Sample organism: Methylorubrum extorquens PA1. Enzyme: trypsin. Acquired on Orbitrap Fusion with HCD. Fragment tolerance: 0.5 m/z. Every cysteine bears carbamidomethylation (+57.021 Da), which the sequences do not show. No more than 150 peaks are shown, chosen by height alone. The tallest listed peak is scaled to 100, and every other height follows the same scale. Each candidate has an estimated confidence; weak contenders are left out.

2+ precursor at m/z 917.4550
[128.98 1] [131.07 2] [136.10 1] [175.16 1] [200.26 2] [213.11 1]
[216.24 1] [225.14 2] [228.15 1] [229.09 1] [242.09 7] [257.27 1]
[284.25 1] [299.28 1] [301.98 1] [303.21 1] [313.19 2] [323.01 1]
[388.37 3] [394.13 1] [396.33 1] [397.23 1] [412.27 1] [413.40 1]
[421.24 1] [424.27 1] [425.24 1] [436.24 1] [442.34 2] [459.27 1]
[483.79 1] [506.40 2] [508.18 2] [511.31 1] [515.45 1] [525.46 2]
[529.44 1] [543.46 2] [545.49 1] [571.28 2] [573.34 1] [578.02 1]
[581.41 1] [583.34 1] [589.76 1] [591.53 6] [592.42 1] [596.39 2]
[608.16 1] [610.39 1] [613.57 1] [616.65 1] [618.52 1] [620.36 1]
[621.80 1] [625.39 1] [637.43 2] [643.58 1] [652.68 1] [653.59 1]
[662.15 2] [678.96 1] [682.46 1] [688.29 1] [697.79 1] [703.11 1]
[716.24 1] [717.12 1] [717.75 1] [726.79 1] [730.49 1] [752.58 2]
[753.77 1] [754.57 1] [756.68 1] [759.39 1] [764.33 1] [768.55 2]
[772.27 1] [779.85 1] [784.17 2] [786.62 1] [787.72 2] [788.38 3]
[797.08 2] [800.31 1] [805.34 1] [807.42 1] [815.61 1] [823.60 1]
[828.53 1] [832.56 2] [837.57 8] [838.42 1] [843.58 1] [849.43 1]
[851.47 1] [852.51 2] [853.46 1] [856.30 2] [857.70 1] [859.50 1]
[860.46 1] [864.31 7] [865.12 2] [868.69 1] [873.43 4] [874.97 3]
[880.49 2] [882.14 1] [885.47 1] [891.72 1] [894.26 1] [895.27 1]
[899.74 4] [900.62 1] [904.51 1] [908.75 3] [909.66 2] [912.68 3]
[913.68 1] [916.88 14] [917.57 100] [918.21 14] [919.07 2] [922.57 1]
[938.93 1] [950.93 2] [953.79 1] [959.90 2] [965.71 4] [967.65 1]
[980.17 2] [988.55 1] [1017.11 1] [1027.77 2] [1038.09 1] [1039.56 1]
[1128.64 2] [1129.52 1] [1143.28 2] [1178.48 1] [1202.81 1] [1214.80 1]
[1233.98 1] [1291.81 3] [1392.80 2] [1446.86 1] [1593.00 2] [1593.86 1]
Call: LQAETYTDGSTAAHKVAA 99%
Theoretical neutral mass: 1832.8905 Da
Share of listed intensity explained: 14%
Bonds covered: 10 of 17
Protein: Catalase (katA, A0A1S1NVM4)
Protein positions: 512-529
Species: Methylorubrum extorquens
Observed mass: 1832.895 Da
Termini: one end was not made by the enzyme
Order not shown by the fragments: L1-Q2, A3-E4, G9-S10, T11-A12, K15-A18
Peaks accounted for:
  136.10 imm. Y
  225.14 b2-NH3
  388.37 y4
  424.27 b4-H2O
  442.34 b4
  525.46 y5
  543.46 b5
  596.39 y6
  768.55 y8
  797.08 y16^2
  807.42 b7
  837.57 y9-H2O or b16^2
  904.51 b8-H2O
  908.75 precursor-H2O^2
  912.68 y10
  913.68 y10 M+1
  922.57 b8
  1128.64 y12
  1129.52 y12 M+1
  1291.81 y13
  1392.80 y14
  1593.00 y16
  1593.86 y16 M+1